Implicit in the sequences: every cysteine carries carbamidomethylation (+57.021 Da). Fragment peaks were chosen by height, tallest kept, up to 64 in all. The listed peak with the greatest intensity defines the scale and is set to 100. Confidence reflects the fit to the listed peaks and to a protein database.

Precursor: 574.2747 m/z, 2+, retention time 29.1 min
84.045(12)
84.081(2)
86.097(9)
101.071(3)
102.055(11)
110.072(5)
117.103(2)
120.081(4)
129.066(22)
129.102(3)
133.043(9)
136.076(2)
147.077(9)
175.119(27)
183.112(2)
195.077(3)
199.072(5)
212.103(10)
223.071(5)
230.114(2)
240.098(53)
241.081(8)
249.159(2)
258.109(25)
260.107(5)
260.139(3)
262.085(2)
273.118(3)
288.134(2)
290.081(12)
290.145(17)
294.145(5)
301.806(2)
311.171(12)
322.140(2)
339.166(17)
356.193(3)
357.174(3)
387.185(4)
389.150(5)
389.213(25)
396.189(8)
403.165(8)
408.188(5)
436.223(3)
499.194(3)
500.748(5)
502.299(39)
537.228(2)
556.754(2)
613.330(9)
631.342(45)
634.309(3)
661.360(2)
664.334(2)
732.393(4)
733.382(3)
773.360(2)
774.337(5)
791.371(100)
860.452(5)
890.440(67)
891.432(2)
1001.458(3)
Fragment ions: {"immonium E-H2O": 84.045, "immonium L/I": 86.097, "immonium Q": 101.071, "a1": 102.055, "immonium C(cam)": 133.043, "y1": 175.119, "a2": 230.114, "b2-H2O": 240.098, "b2-NH3": 241.081, "b2": 258.109, "int. VC": 260.107, "int. CE-CO": 262.085, "y2-NH3": 273.118, "int. CE": 290.081, "y2": 290.145, "b3-H2O": 339.166, "b3": 357.174, "y6-H2O^2": 387.185, "int. VCE": 389.150, "y3": 389.213, "y6^2": 396.189, "int. CEL": 403.165, "b4-H2O": 499.194, "y8-H2O^2": 500.748, "y4": 502.299, "y5-H2O": 613.330, "y5": 631.342, "y6-H2O": 773.360, "y6-NH3": 774.337, "y6": 791.371, "y7": 890.440}
Rank 1: EQVCELVDR
Confidence: 99%
Modified residues: only the fixed ones
Elemental formula: C46H78N14O18S
Explained intensity: 79%
Bonds covered: 7 of 8

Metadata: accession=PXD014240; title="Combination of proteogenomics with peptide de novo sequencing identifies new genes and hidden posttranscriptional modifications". This one is from Sordaria macrospora. Sample details: strain: R19027 (wild type); genotype: wild type; genome: PRJNA391581; material: mycelium; time: 7 days; medium: BMM liquid medium; method: trypsin digestion, pH 8. Proteins were cut into peptides with trypsin.